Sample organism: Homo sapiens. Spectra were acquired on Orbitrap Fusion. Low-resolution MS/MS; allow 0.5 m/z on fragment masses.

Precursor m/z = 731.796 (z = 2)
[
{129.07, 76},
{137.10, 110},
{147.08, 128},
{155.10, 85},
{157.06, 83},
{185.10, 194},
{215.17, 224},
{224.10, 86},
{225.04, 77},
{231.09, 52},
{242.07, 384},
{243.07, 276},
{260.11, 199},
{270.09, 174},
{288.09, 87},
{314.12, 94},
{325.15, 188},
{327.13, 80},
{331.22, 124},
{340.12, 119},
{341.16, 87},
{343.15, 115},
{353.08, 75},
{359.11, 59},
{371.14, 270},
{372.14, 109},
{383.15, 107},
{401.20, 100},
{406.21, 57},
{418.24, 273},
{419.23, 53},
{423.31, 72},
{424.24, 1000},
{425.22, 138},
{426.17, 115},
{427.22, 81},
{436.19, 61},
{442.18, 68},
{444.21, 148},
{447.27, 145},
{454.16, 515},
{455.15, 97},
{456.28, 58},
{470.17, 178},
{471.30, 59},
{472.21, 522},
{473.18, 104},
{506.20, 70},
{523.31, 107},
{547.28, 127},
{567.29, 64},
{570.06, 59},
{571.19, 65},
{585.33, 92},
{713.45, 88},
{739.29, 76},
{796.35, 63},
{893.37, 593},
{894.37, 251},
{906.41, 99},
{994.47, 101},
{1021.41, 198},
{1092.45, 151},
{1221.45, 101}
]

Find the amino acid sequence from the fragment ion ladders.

Neutral precursor mass: 1461.577 Da, from m/z 731.796 at charge 2+.

y series, read from the C-terminus, starting from water plus a proton (19.018):
y? 155.10: +136.08 = an open gap
y? 270.09: +114.99 = D
y? 327.13: +57.04 = G
y? 424.24: +97.11 = P
y? 523.31: +99.07 = V
y? 739.29: +215.98 = maybe D + T, or E + S; order not shown
y? 796.35: +57.06 = G
y? 893.37: +97.02 = P
y? 994.47: +101.10 = T
Remaining mass between the last y ion and MH+: 468.11 = an open gap

The b ladder begins at 1.007 (a proton) and is read from the N-terminus:
b? 340.12: +339.11 = an open gap
b? 570.06: +229.94 = maybe D + D, or E + T, or M + V; order not shown

Across the two ladders, b 340.12 to the complement of y 994.47: 129.00 = E

What the steps support is [gap 339.11]ETPG[gap 215.98]VPGD[gap 136.08]; they leave the rest open.

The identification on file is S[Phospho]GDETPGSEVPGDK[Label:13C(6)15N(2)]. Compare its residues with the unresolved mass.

- S[Phospho]GD: calculated 339.047, observed 339.11
- SE: calculated 216.075, observed 215.98
- K[Label:13C(6)15N(2)]: calculated 136.109, observed 136.08
The peptide's calculated mass is 1461.575 Da.

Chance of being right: 0.85
Not ruled out: SGDET[Phospho]PGSEVPGDK[Label:13C(6)15N(2)] [0.15]
Annotated peaks (top candidate): 137.10 [y1-H2O]; 155.10 [y1]; 242.07 [b3-H3PO4]; 270.09 [y2]; 327.13 [y3]; 340.12 [b3]; 371.14 [b4-H3PO4]; 406.21 [y4-H2O]; 424.24 [y4]; 425.22 [y4 isotope]; 447.27 [y9++]; 472.21 [b5-H3PO4]; 473.18 [b5-H3PO4 isotope]; 506.20 [y5-NH3]; 523.31 [y5]; 570.06 [b5]; 713.45 [b8-H3PO4]; 739.29 [y7]; 796.35 [y8]; 893.37 [y9]; 894.37 [y9 isotope]; 994.47 [y10]; 1021.41 [b10-H2O]; 1221.45 [y12-NH3]